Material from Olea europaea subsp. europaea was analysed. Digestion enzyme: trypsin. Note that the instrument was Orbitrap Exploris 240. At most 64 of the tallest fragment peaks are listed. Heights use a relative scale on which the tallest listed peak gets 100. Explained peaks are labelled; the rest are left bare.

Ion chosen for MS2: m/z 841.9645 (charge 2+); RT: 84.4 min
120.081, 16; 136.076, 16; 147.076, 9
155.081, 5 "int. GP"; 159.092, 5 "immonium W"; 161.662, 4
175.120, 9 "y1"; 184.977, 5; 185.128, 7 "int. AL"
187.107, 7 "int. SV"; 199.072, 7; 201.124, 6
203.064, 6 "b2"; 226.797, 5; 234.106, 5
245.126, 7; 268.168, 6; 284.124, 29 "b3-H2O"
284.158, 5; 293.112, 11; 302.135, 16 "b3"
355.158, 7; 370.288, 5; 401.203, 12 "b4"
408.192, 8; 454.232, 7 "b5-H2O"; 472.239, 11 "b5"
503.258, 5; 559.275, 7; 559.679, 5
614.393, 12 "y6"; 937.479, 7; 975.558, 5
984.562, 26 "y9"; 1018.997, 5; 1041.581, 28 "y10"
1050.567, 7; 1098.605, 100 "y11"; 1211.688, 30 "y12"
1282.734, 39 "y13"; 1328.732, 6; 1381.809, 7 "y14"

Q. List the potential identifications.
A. DSVVALGGPSWAVVLGR (prob. 99%)

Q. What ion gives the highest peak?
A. m/z 1098.605 = y11; the last 11 residues (GGPSWAVVLGR), charge 1+.